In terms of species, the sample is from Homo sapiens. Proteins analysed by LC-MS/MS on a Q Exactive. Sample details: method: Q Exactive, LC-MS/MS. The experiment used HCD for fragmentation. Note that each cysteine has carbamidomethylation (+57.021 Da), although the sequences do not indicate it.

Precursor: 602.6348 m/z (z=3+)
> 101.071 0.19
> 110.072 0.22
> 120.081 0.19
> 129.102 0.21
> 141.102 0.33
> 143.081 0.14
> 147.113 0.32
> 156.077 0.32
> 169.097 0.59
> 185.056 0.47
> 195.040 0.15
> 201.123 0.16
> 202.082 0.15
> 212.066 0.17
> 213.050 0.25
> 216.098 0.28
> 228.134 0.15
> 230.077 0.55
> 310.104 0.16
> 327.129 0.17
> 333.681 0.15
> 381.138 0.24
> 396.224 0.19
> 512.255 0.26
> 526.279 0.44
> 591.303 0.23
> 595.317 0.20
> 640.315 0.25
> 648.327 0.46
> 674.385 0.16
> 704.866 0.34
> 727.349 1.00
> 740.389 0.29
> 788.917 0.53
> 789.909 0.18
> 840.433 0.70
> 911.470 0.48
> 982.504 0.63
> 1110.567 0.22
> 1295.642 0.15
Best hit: DNPALNAQAALSQAREH, 99%
Formula: C74H120N26O27; Precursor mass error: +0.5 ppm; Share of listed intensity explained: 85%; Source protein: Protein ZNRD2 (ZNRD2, O60232); Protein's organism: Homo sapiens; Precursor neutral mass: 1804.883 Da; Order not shown by the fragments: D1-N2, A14-E16
Peak annotations: y6 = 727.349 | y7 = 840.433 | y9 = 982.504 | internal-PA = 169.097 | b2 = 230.077 | y15²⁺ = 788.917 | y8 = 911.470 | y12²⁺ = 648.327 | y15³⁺ = 526.279 | y13²⁺ = 704.866 | internal-PA-CO = 141.102 | y1 = 156.077 | y14²⁺ = 740.389 | internal-SQ = 216.098 | y4 = 512.255 | y5 = 640.315 | b2-NH3 = 213.050 | b4-NH3 = 381.138 | y11²⁺ = 591.303 | y10 = 1110.567 | Imm-H = 110.072 | internal-PALNAQ = 595.317 | Imm-Q = 101.071 | internal-NPAL = 396.224 | b2-H2O = 212.066 | b3 = 327.129 | internal-LS = 201.123 | b3-NH3 = 310.104 | a2 = 202.082 | internal-LN = 228.134 | y12 = 1295.642 | internal-AA = 143.081